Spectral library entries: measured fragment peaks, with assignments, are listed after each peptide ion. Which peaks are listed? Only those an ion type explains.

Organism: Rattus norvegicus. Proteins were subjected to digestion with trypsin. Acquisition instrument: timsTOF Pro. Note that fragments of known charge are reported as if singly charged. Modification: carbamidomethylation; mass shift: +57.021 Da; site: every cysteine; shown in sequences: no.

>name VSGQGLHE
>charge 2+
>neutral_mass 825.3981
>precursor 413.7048
285.117 / 31 [y2]
299.169 / 16 [int QGL]
355.658 / 21 [y7-NH3^2+]
455.224 / 41 [y4]
566.251 / 18 [y5-NH3]
583.281 / 6 [y5]
640.305 / 100 [y6]
709.320 / 26 [y7-H2O]
727.330 / 96 [y7]
END
Assignment confidence: 99%

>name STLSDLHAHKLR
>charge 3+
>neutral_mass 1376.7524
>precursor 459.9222
381.228 / 21 [y6^2+]
437.774 / 6 [y7^2+]
495.283 / 9 [y8^2+]
529.791 / 8 [y9-H2O^2+]
553.355 / 11 [y4]
624.392 / 20 [y5]
761.448 / 9 [y6]
1076.590 / 100 [y9]
1171.662 / 21 [y10-H2O]
1189.676 / 86 [y10]
1290.728 / 10 [y11]
END
Assignment confidence: 99%

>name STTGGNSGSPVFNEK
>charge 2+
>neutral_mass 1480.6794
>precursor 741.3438
272.122 / 10 [b3-H2O]
276.154 / 5 [y2]
329.139 / 4 [b4-H2O]
390.197 / 13 [y3]
391.157 / 3 [int FNE]
500.207 / 9 [b6-H2O]
518.220 / 12 [b6]
537.266 / 23 [y4]
588.225 / 3 [b7-NH3]
596.776 / 8 [y12^2+]
605.249 / 6 [b7]
636.337 / 3 [y5]
662.272 / 3 [b8]
732.275 / 6 [b9-NH3]
733.382 / 57 [y6]
749.304 / 8 [b9]
820.420 / 9 [y7]
877.437 / 44 [y8]
928.397 / 7 [b11-NH3]
945.430 / 4 [b11]
964.472 / 34 [y9]
1078.516 / 6 [y10]
1117.518 / 4 [y11-H2O]
1135.531 / 16 [y11]
1192.557 / 9 [y12]
1275.576 / 32 [y13-H2O]
1293.601 / 51 [y13]
1376.628 / 5 [y14-H2O]
1394.651 / 10 [y14]
1481.678 / 100 [parent]
END
Assignment confidence: 99%